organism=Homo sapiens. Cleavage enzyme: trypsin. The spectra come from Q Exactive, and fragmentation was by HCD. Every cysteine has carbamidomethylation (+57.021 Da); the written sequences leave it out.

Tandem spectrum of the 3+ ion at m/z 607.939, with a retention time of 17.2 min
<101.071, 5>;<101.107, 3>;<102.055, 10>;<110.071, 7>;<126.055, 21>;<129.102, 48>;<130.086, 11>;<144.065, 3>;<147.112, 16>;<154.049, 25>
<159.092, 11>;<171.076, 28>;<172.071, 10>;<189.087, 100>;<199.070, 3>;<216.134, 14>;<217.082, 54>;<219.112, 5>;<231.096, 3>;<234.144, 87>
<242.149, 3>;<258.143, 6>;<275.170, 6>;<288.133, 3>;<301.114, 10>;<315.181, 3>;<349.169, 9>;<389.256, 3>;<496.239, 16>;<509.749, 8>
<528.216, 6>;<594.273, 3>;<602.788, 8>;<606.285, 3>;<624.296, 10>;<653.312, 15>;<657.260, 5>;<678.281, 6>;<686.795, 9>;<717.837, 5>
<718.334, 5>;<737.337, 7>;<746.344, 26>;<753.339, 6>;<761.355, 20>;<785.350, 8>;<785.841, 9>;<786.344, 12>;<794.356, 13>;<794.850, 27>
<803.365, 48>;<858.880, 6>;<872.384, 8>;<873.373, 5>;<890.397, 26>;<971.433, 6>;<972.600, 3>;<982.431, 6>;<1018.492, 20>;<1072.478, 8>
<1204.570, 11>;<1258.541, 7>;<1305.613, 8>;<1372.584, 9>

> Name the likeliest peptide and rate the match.
1) SENGETWKEHQFDSK | 99%

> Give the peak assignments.
147.112 (y1) | 234.144 (y2) | 349.169 (y3) | 496.239 (y4) | 624.296 (y5) | 761.355 (y6) | 890.397 (y7) | 1018.492 (y8) | 509.749 (y8²⁺) | 1204.570 (y9) | 602.788 (y9²⁺) | 1305.613 (y10) | 653.312 (y10²⁺) | 717.837 (y11²⁺) | 746.344 (y12²⁺) | 803.365 (y13²⁺) | 217.082 (b2) | 129.102 (y1-H2O) | 130.086 (y1-NH3) | 216.134 (y2-H2O) | 606.285 (y5-H2O) | 872.384 (y7-H2O) | 873.373 (y7-NH3) | 594.273 (y9-NH3²⁺) | 794.356 (y13-H2O²⁺) | 858.880 (y14-H2O²⁺) | 199.070 (b2-H2O) | 189.087 (a2) | 172.071 (internal NG) | 231.096 (internal ET) | 258.143 (internal KE) | 288.133 (internal TW) | 301.114 (internal ENG) | 315.181 (internal WK) | 528.216 (internal HQFD) | 101.071 (Imm-Q) | 101.107 (Imm-K) | 102.055 (Imm-E) | 110.071 (Imm-H) | 159.092 (Imm-W) | 718.334 (y11²⁺ M+1)

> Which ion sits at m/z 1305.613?
mz=1305.613; ion=y10; description=the last 10 residues (TWKEHQFDSK), charge 1+

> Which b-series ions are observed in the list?
b2.

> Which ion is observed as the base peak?
Ion a2 is the peak at m/z 189.087: the first 2 residues (SE), charge 1+, minus CO.